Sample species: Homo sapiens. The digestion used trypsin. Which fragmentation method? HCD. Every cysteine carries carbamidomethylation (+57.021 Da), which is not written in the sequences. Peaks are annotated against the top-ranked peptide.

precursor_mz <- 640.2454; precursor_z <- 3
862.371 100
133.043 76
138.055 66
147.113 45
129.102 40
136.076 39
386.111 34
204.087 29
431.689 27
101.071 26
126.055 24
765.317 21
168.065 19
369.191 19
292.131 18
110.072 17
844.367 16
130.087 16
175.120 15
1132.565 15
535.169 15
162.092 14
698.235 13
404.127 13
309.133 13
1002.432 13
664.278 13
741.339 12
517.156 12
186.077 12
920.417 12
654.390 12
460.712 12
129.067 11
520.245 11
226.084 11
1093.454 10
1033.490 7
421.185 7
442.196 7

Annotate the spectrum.
m/z 101.071: imm(Q)
m/z 129.102: y1-H2O
m/z 130.087: y1-NH3
m/z 133.043: imm(C(cam))
m/z 136.076: imm(Y)
m/z 147.113: y1
m/z 226.084: b2-H2O
m/z 292.131: int YQ
m/z 386.111: b3-H2O
m/z 404.127: b3
m/z 421.185: y3
m/z 431.689: y7++
m/z 442.196: int PTQD
m/z 517.156: b4-H2O
m/z 535.169: b4
m/z 664.278: y5
m/z 698.235: b5
m/z 765.317: y6
m/z 844.367: y7-H2O
m/z 862.371: y7
m/z 1093.454: y9

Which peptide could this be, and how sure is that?
ENCMYQACPTQDCNK
ID confidence: 99%
Other possibilities: n/a

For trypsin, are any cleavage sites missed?
None were missed.

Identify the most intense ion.
What appears at m/z 862.371 is y7, namely the last 7 residues (PTQDCNK), charge 1+.

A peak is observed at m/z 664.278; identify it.
That's y5 at m/z 664.278, in other words the last 5 residues (QDCNK), charge 1+.

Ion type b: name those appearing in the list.
b3, b4 and b5.